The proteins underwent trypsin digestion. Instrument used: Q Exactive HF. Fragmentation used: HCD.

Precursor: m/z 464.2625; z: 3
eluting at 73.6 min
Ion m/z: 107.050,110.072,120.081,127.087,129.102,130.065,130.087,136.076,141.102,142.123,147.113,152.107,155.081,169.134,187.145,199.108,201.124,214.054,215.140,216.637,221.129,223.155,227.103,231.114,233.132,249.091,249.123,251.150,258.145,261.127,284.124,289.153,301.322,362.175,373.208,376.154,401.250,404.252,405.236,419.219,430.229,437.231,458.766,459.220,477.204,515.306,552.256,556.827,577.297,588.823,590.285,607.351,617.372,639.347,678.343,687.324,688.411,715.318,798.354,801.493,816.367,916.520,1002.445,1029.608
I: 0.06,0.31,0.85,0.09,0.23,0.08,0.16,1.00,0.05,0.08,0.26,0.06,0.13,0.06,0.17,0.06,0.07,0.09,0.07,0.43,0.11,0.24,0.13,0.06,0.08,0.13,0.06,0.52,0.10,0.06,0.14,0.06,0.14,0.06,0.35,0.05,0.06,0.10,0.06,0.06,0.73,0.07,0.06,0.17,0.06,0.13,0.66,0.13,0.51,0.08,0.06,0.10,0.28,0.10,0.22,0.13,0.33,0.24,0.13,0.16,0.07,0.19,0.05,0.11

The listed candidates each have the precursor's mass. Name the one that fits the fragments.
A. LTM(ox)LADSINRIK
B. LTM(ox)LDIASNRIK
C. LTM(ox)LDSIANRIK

Choice B (LTM(ox)LDIASNRIK). b and y ions matched to peaks: 9 for A, 14 for B and 12 for C.

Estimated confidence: 99%
Matched peaks:
m/z 129.102: y1-H2O+
m/z 130.087: y1-NH3+
m/z 147.113: y1+
m/z 187.145: a2+
m/z 215.140: b2+
m/z 362.175: b3+
m/z 401.250: y7++
m/z 458.766: y8++
m/z 515.306: y9++
m/z 556.827: y10-CH4SO++
m/z 588.823: y10++
m/z 590.285: b5+
m/z 607.351: y11-CH4SO++
m/z 617.372: y5+
m/z 639.347: y11++
m/z 688.411: y6+
m/z 801.493: y7+
m/z 916.520: y8+
m/z 1029.608: y9+
Probably co-isolated: HLWDYTFGPEK [z=3] - b2+ 251.150, y3+ 373.208, y4+ 430.229, b3+ 437.231, b4+ 552.256, y5+ 577.297, y6+ 678.343, b5+ 715.318, b6+ 816.367